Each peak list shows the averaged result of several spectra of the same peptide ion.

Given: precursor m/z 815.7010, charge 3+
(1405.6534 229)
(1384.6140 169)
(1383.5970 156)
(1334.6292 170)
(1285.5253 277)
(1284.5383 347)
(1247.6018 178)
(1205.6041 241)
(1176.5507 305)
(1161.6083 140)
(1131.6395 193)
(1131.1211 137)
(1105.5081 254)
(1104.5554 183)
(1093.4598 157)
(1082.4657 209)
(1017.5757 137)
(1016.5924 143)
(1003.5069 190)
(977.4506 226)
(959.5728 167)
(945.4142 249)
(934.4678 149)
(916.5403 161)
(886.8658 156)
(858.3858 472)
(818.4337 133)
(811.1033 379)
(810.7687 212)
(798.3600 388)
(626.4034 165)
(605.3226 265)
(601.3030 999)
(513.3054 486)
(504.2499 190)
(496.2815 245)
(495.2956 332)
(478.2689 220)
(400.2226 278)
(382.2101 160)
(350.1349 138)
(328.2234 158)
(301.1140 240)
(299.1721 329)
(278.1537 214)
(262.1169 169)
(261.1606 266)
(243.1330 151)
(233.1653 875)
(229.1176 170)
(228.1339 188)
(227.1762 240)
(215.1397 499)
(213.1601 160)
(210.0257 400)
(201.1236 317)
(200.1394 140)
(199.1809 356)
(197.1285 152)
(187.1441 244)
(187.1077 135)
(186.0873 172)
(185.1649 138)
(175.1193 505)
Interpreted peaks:
y2	278.15
y4	504.25
y5	601.30
y7	858.39
y8	945.41
y11	1284.54
y12	1383.60
b2	261.16
a2	233.17
int. NGE	301.11
y11 iso1	1285.53
y12 iso1	1384.61
Assignment: LFNGEIDC[Carbamidomethyl]LVSDHSPC[Carbamidomethyl]PPEMK (strong)
Elemental formula: C104H161N27O35S3; Intensity explained: 27%; Bond coverage: 8 of 20; Protein match: Allantoinase (allB, P77671)

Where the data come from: The sample derives from Escherichia coli. The peptide ions were fragmented by HCD.